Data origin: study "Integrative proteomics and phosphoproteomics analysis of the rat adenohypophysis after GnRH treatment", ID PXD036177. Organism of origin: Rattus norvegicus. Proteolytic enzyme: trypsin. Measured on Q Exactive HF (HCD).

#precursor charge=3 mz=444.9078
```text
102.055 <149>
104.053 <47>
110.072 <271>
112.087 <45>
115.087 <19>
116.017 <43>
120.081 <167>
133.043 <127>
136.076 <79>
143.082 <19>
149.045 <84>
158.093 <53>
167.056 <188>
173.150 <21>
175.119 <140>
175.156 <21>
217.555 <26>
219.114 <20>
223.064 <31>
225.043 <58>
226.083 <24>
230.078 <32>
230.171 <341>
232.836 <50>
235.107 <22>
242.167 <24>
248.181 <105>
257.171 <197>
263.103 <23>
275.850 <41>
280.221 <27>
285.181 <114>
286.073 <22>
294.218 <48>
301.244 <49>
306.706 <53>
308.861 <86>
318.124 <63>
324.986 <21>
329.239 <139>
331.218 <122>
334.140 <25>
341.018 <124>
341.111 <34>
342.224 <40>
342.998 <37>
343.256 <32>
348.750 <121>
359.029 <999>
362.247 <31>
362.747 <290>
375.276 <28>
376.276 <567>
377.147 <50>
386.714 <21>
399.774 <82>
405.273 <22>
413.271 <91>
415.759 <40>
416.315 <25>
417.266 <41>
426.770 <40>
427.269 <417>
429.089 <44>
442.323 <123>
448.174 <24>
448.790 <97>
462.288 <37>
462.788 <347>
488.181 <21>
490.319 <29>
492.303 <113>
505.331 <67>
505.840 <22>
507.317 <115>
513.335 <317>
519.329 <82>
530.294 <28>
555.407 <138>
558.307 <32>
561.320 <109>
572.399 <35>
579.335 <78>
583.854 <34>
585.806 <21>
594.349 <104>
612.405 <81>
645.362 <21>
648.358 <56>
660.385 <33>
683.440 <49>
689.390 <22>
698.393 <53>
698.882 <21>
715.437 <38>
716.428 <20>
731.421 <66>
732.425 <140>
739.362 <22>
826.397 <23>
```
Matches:
1. [TMT6plex]-VYSC[Carbamidomethyl]SMK[TMT6plex] [99%]
Calculated mass: 1331.6983 Da
Bonds covered: 6 of 6
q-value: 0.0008
Taxon: Rattus norvegicus
Order not shown by the fragments: none
Peak labels: 376.276 y1, 507.317 y2, 594.349 y3, 329.239 b1, 492.303 b2, 579.335 b3, 739.362 b4, 826.397 b5, 561.320 b3-H2O, 301.244 a1, 104.053 imm(M), 133.043 imm(C(cam)), 136.076 imm(Y), 230.171 whole tag